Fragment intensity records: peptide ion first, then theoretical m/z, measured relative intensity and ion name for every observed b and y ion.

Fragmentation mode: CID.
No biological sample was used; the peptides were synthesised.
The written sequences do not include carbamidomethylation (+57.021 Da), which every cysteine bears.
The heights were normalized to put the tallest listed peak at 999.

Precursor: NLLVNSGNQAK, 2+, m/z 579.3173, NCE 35
218.150  31 y2;
228.134  254 b2;
259.140  1 y5(2+);
341.218  756 b3;
346.208  21 y3;
359.678  3 y7(2+);
409.212  5 y8(2+);
440.287  367 b4;
460.251  43 y4;
465.754  127 y9(2+);
517.273  144 y5;
522.296  49 y10(2+);
554.330  83 b5;
604.305  178 y6;
641.362  67 b6;
698.383  13 b7;
718.348  895 y7;
812.426  16 b8;
817.416  999 y8;
930.500  606 y9;
940.485  40 b9;
1011.522  54 b10;
1043.584  3 y10

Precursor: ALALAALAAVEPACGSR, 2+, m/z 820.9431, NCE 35
256.166  2 b3;
262.151  1 y2;
319.172  12 y3;
369.250  3 b4;
438.206  1 y8(2+);
440.287  20 b5;
473.724  2 y9(2+);
479.203  31 y4;
509.243  1 y10(2+);
511.324  74 b6;
550.240  9 y5;
624.408  100 b7;
636.822  3 y13(2+);
647.293  999 y6;
693.364  5 y14(2+);
695.445  220 b8;
728.882  2 y15(2+);
766.482  367 b9;
776.336  722 y7;
865.551  534 b10;
875.404  360 y8;
946.441  312 y9;
994.593  587 b11;
1017.478  171 y10;
1091.646  5 b12;
1130.562  41 y11;
1162.683  15 b13;
1201.599  21 y12;
1272.636  6 y13;
1322.714  15 b14;
1379.735  4 b15;
1385.721  1 y14;
1466.767  12 b16

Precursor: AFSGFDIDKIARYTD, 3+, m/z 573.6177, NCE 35
219.113  655 b2;
235.092  26 y2;
277.632  1 y4(2+);
306.145  108 b3;
313.151  20 y5(2+);
363.166  9 b4;
369.693  109 y6(2+);
398.156  16 y3;
433.740  198 y7(2+);
491.237  217 b9(2+);
491.254  217 y8(2+);
510.235  24 b5;
547.779  532 b10(2+);
547.796  532 y9(2+);
554.257  124 y4;
583.298  19 b11(2+);
605.309  189 y10(2+);
625.262  413 b6;
625.294  413 y5;
661.349  28 b12(2+);
678.843  314 y11(2+);
707.354  523 y12(2+);
738.346  146 b7;
738.378  146 y6;
742.880  911 b13(2+);
793.404  999 b14(2+);
824.404  163 y14(2+);
853.373  16 b8;
866.473  21 y7;
981.468  53 b9;
981.500  53 y8;
1094.552  13 b10;
1094.584  13 y9;
1209.611  1 y10;
1321.690  1 b12;
1413.701  1 y12

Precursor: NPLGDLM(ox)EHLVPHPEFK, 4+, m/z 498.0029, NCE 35
147.113  12 y1;
212.103  209 b2;
212.116  209 y3(2+);
252.134  10 y6(3+);
260.642  207 y4(2+);
285.157  10 y7(3+);
294.181  188 y2;
325.187  299 b3;
329.171  18 y5(2+);
368.538  51 y9(3+);
377.698  138 y6(2+);
382.208  40 b4;
411.552  82 y10(3+);
423.224  40 y3;
427.232  123 y7(2+);
483.774  133 y8(2+);
498.259  5 y12(3+);
520.277  253 y4;
522.929  5 b14(3+);
552.303  60 y9(2+);
555.608  48 y14(3+);
565.943  75 b15(3+);
568.774  31 b10(2+);
593.303  999 y15(3+);
610.320  48 b6;
614.966  35 b16(3+);
616.825  86 y10(2+);
618.308  40 b11(2+);
625.654  413 y16(3+);
657.336  20 y5;
666.834  15 b12(2+);
690.342  97 y11(2+);
735.364  91 b13(2+);
746.884  49 y12(2+);
754.388  130 y6;
757.355  5 b7;
804.398  45 y13(2+);
832.909  69 y14(2+);
848.412  19 b15(2+);
853.457  14 y7;
886.398  4 b8;
889.451  14 y15(2+);
921.946  21 b16(2+);
966.541  4 y8;
1103.600  2 y9;
1136.541  2 b10;
1235.609  4 b11

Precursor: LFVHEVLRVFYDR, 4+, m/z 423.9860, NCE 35
175.119  7 y1;
227.108  1 y3(2+);
249.147  6 b4(2+);
261.160  49 b2;
290.146  2 y2;
300.642  1 y4(2+);
313.668  4 b5(2+);
332.199  1 b8(3+);
356.538  1 y8(3+);
360.228  2 b3;
363.203  3 b6(2+);
365.222  1 b9(3+);
399.552  2 y9(3+);
414.245  1 b10(3+);
428.227  3 y6(2+);
445.239  101 y10(3+);
453.209  6 y3;
468.599  1 b11(3+);
478.261  999 y11(3+);
484.769  23 y7(2+);
497.287  6 b4;
506.942  7 b12(3+);
527.284  858 y12(3+);
534.303  25 y8(2+);
598.825  84 y9(2+);
600.278  15 y4;
620.864  2 b10(2+);
626.330  1 b5;
667.354  37 y10(2+);
699.346  2 y5;
702.395  1 b11(2+);
725.398  1 b6

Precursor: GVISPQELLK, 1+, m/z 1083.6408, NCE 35
357.213  17 b4;
373.281  34 y3;
454.266  16 b5;
502.324  115 y4;
582.325  28 b6;
630.382  27 y5;
711.367  245 b7;
727.435  999 y6;
814.467  607 y7;
824.451  525 b8;
927.551  294 y8;
937.535  336 b9;
1026.619  12 y9